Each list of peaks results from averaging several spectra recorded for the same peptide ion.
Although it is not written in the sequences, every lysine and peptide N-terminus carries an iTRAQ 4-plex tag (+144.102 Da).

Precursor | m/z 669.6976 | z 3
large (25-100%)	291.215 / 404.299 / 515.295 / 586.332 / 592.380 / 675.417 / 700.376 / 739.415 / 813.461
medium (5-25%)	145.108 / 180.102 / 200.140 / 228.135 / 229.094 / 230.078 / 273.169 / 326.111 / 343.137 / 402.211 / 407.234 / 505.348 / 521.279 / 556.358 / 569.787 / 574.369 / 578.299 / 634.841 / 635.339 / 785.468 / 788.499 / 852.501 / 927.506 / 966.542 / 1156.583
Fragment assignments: 291.215 -> y1, 404.299 -> y2, 505.348 -> y3, 592.380 -> y4, 739.415 -> y5, 852.501 -> y6, 966.542 -> y7, 273.169 -> b1, 402.211 -> b2, 515.295 -> b3, 586.332 -> b4, 700.376 -> b5, 813.461 -> b6, 927.506 -> b7, 574.369 -> y4-H2O, 675.417 -> y5-CH4SO, 788.499 -> y6-CH4SO, 785.468 -> a6, 200.140 -> int. NI-CO, 228.135 -> int. NI, 229.094 -> int. NN, 343.137 -> int. NNN, 145.108 -> tag ion
Rank 1: QELANINNNLM(+15.99)STLK
Certainty: 99%
Theoretical neutral mass: 2006.0710 Da; Bond coverage: 14 of 14; Order not fixed by the main ion series: none

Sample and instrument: Sample from Plasmodium falciparum. Fragmentation type: HCD.